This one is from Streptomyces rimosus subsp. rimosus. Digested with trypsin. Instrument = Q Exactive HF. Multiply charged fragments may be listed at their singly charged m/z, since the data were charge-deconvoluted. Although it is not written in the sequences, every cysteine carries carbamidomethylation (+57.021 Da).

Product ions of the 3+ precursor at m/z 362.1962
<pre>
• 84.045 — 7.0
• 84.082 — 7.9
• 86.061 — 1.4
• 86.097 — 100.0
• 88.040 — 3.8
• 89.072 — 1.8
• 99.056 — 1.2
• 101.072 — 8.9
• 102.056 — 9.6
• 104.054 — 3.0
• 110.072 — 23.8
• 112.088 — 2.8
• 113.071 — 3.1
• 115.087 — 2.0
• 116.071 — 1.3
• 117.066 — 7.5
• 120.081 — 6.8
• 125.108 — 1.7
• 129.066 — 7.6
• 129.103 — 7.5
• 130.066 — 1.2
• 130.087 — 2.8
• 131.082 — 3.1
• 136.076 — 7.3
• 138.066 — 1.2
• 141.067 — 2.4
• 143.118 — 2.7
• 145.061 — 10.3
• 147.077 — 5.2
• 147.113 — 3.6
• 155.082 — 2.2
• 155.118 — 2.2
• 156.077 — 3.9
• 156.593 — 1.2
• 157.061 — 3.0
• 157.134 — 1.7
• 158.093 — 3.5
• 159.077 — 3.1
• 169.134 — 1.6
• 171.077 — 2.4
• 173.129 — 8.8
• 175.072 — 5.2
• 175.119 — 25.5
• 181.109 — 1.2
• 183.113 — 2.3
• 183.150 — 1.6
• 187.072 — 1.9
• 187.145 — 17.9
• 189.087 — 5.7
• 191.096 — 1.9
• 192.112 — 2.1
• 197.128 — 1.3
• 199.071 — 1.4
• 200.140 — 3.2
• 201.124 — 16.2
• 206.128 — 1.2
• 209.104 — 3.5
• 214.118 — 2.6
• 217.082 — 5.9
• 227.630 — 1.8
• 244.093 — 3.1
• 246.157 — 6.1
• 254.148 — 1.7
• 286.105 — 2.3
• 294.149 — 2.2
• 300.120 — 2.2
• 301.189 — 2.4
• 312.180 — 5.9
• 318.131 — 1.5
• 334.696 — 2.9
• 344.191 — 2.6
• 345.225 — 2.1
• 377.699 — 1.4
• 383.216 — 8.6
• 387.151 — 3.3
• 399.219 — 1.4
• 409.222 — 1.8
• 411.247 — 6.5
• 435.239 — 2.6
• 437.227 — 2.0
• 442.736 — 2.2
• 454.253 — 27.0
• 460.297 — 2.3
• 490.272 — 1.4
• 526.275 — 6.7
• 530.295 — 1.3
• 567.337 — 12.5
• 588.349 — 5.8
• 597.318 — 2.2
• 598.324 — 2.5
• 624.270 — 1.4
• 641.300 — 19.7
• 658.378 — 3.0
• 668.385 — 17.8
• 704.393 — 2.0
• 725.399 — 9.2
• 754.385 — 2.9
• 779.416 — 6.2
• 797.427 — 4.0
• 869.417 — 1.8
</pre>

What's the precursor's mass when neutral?
With 1.00728 as the proton mass, (m/z − 1.00728) × 3 = 1083.567 Da.

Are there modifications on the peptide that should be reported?
No modification to report.

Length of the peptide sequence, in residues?
10 amino acid residues.

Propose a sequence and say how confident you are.
LSSETIAHAR
Confidence in the match: firm

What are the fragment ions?
86.10 imm. L/I, 454.25 y4, 175.12 y1, 110.07 imm. H, 668.39 y6, 201.12 b2, 567.34 y5, 102.06 imm. E, 173.13 a2, 383.22 y3, 84.05 imm. E-H2O, 779.42 y7-H2O, 246.16 y2, 217.08 int SE, 189.09 int SE-CO, 175.07 int SS, 147.08 int SS-CO, 797.43 y7, 158.09 y1-NH3, 209.10 int AH, 157.06 int SS-H2O, 334.70 y6²⁺, 112.09 imm. R-NH3, 183.11 b2-H2O, 300.12 int SET-H2O, 442.74 y8²⁺, 192.11 y3²⁺, 437.23 y4-NH3, 227.63 y4²⁺, 318.13 int SET, 199.07 int SE-H2O, 399.22 y7²⁺, 181.11 int AH-CO

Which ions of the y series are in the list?
y1, y2, y3, y4, y5, y6, y7 and y8.

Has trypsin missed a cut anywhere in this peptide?
There are none.

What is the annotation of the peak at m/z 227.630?
At m/z 227.630: y4²⁺, corresponding to the last 4 residues (AHAR), charge 2+.

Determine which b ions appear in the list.
b2.